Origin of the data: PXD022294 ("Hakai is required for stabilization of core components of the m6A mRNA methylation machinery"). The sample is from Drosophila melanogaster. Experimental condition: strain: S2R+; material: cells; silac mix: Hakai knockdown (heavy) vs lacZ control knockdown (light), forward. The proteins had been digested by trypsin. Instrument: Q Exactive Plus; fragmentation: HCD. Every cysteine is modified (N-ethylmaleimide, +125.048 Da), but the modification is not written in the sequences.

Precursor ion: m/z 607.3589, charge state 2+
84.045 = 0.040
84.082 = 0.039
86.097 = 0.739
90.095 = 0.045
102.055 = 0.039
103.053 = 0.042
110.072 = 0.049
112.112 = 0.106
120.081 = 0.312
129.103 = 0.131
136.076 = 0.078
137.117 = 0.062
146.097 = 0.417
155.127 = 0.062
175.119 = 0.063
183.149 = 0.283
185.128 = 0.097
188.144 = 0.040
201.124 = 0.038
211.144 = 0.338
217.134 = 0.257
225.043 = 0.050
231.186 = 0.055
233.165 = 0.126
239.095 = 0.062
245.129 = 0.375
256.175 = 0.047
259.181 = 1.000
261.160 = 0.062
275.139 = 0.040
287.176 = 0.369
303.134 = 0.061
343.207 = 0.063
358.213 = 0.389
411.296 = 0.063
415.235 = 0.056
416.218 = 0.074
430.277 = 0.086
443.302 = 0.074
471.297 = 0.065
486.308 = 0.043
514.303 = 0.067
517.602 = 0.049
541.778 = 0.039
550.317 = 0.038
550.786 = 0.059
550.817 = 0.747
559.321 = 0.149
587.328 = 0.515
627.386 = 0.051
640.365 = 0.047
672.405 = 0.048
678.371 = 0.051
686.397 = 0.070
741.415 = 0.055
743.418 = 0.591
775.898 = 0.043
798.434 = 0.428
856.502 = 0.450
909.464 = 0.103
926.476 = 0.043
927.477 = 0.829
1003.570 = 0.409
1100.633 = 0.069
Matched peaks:
155.127 → y1
256.175 → y2
343.207 → y3
587.328 → y5
686.397 → y6
743.418 → y7
856.502 → y8
1003.570 → y9
1100.633 → y10
550.817 → y10^2
211.144 → b2
358.213 → b3
471.297 → b4
627.386 → b6
137.117 → y1-18
183.149 → a2
443.302 → a4
217.134 → int PF-28
233.165 → int FL-28
245.129 → int PF
261.160 → int FL
415.235 → int PFLG
514.303 → int PFLGV
86.097 → immonium L/I
120.081 → immonium F
Putative peptide: LPFLGVPFSTK(+8.01)
How sure: very high, 99%
Close rivals: none close
Mods: a heavy SILAC label on K11
Chemical formula: C54[13C]6H92N10[15N]2O14
Calculated mass: 1212.6998 Da
Error: +2.8 ppm
Share of listed intensity explained: 55%
Bonds covered: 9 of 10
Source protein: LD38433p (Dmel\CG5112, Q9VBQ5)
Position in protein: 120-130
Organism: Drosophila melanogaster
Precursor neutral mass: 1212.703 Da